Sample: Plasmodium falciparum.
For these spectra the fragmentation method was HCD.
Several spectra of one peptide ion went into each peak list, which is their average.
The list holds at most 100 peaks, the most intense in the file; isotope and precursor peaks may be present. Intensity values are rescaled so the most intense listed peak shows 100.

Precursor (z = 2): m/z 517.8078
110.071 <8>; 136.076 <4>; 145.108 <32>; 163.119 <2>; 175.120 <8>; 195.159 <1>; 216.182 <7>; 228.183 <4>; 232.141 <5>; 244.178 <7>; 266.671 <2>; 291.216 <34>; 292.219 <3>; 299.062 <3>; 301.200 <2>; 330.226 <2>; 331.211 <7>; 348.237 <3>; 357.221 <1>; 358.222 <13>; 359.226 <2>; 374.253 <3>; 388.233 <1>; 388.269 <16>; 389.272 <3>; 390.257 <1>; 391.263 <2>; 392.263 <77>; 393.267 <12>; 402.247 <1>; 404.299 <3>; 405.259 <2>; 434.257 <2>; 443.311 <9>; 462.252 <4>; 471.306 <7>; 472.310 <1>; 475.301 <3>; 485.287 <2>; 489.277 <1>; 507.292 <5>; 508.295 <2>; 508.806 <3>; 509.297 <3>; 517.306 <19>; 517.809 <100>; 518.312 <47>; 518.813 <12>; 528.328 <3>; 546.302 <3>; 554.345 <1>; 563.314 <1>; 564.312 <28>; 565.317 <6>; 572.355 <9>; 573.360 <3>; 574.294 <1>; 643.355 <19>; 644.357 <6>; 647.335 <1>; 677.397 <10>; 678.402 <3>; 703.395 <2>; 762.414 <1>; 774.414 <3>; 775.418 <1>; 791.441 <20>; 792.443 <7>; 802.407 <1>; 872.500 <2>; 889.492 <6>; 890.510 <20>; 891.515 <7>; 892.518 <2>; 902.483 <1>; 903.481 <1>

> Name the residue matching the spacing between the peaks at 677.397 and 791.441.
A difference of 114.044 is observed; it matches asparagine (N), residue mass 114.043.

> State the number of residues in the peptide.
Number of residues: 7.

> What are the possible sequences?
#1 [iTRAQ4plex]-VNIGDTK[iTRAQ4plex] (high, 99%)

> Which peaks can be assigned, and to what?
145.108 intact tag, 216.182 a1, 244.178 b1, 291.216 y1, 292.219 y1 isotope, 330.226 a2, 358.222 b2, 359.226 b2 isotope, 374.253 y2-H2O, 392.263 y2, 393.267 y2 isotope, 443.311 a3, 471.306 b3, 472.310 b3 isotope, 489.277 y3-H2O, 507.292 y3, 508.295 y3 isotope, 508.806 parent-H2O²⁺, 509.297 parent-NH3²⁺, 517.809 parent²⁺, 518.312 parent²⁺ isotope, 518.813 parent²⁺ 2nd isotope, 528.328 b4, 546.302 y4-H2O, 564.312 y4, 565.317 y4 isotope, 643.355 b5, 644.357 b5 isotope, 677.397 y5, 678.402 y5 isotope, 774.414 y6-NH3, 775.418 y6-NH3 isotope, 791.441 y6, 792.443 y6 isotope

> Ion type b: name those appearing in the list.
b1, b2, b3, b4 and b5.

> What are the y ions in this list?
y1, y2, y3, y4, y5 and y6.

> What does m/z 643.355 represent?
For m/z 643.355, the assignment is b5: the first 5 residues (VNIGD), charge 1+.